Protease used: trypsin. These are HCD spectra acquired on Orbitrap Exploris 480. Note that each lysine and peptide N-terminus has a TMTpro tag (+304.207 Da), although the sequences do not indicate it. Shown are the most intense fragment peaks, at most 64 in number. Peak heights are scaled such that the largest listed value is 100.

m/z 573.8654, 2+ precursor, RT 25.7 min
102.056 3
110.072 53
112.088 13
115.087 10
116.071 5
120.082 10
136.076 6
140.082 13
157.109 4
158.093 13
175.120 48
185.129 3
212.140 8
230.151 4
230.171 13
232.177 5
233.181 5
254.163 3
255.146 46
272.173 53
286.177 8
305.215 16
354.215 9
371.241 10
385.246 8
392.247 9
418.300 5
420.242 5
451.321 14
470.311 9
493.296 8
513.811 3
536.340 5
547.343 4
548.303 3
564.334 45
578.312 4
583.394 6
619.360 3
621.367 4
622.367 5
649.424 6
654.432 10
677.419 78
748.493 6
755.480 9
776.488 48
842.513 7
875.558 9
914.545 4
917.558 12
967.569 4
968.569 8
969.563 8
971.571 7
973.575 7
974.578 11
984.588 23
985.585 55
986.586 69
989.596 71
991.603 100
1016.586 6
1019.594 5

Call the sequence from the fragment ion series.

Since the precursor at m/z 573.8654 has charge 2+, its neutral mass is 1145.716 Da.

Reading the y ions from the C-terminus, with water plus a proton (19.018) as the start:
y1 175.120: +156.102 = R
y2 272.173: +97.053 = P
y3 371.241: +99.068 = V
y4 470.311: +99.070 = V
y5 583.394: +113.083 = L/I
y6 654.432: +71.038 = A
y7 755.480: +101.048 = T
From the end of the y ladder to the whole peptide (MH+): 391.24 = S with the terminal +304.21

b ions, from the N-terminus, starting at a proton (1.007):
b1 392.247: +391.240 = S with the terminal +304.21
b2 493.296: +101.049 = T
b3 564.334: +71.038 = A
b4 677.419: +113.085 = L/I
b5 776.488: +99.069 = V
b6 875.558: +99.070 = V
Subtract the last b ion from the whole peptide (MH+, less water): 253.15 = a gap that could be P + R

Calculated mass 1145.709 Da; matched peptide STALVVPR. The steps do not tell L from I, so the letters chosen there are not shown by the ladders.

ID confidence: very high, 99%
Marked peaks: 112.088 (Imm-R-NH3), 157.109 (y1-H2O+), 158.093 (y1-NH3+), 175.120 (y1+), 254.163 (y2-H2O+), 255.146 (y2-NH3+), 272.173 (y2+), 286.177 (int. TAL), 305.215 (cleaved tag), 354.215 (y3-NH3+), 371.241 (y3+), 385.246 (int. TALV), 392.247 (b1+), 470.311 (y4+), 493.296 (b2+), 536.340 (a3+), 564.334 (b3+), 583.394 (y5+), 649.424 (a4+), 654.432 (y6+), 677.419 (b4+), 748.493 (a5+), 755.480 (y7+), 776.488 (b5+), 875.558 (b6+)